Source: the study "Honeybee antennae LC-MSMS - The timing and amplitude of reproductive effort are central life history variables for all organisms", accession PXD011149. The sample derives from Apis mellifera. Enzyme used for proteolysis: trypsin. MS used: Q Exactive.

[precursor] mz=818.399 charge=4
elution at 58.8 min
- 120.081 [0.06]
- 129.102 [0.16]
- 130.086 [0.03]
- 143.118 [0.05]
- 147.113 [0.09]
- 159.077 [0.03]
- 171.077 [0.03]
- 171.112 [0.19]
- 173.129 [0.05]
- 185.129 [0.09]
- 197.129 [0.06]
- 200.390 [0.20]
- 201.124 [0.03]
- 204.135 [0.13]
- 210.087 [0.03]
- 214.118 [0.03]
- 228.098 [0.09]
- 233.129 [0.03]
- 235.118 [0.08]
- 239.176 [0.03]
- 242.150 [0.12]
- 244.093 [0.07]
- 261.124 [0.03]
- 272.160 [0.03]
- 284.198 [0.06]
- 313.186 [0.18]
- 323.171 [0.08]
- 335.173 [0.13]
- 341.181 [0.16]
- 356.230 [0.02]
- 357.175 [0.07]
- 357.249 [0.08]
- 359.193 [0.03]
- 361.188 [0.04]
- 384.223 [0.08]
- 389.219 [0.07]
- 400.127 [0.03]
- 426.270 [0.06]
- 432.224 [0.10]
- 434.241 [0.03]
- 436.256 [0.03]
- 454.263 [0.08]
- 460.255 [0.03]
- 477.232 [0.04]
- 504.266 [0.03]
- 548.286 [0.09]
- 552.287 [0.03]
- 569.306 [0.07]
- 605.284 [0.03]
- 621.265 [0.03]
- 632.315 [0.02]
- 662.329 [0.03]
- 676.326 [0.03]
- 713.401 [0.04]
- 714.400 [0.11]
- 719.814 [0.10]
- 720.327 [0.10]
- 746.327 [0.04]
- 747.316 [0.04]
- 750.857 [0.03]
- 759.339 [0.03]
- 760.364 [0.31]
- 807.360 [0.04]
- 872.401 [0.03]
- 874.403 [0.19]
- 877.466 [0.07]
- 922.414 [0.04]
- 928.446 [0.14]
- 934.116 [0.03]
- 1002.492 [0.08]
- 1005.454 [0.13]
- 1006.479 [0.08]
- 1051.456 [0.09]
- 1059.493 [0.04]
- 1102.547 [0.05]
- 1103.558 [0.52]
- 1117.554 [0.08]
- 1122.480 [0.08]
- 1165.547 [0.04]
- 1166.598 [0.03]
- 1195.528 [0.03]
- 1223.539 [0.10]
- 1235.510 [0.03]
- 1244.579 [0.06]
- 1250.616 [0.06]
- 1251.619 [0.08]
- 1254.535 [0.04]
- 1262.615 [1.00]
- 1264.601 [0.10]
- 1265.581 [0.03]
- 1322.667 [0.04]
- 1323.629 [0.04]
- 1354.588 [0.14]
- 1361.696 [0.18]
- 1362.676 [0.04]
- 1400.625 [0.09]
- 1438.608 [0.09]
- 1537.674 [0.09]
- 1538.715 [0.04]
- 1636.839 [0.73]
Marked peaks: y1-H2O (129.102); y1-NH3 (130.086); a2 (143.118); y1 (147.113); b2 (171.112); y2 (204.135); b3 (272.160); y3 (335.173); b4-H2O (341.181); internal LQD (357.175); b4 (359.193); internal PYK (389.219); y4 (434.241); b5-H2O (454.263); y5 (548.286); internal PSPHSD (621.265); b13^2+ (676.326); y7 (760.364); y23^3+ (872.401); y8 (874.403); y9 (1002.492); y10 (1165.547); y11 (1262.615); y12 (1361.696)
Matches:
1) IGTSLPSPHSDVC[Carbamidomethyl]TTLQDVPYKNPDNVMGK	0.99
Chemical formula: C140H224N38O48S2
Cleavages seen: 16 of 29
Source protein: Neuroglian isoform X1 (411829, A0A7M7MKH7)
Protein positions: 688-717
Protein's organism: Apis mellifera
Neutral mass: 3269.567 Da
Order not fixed by the main ion series: I1-G2, L5-S7, P8-C13, T14-D18, P24-D25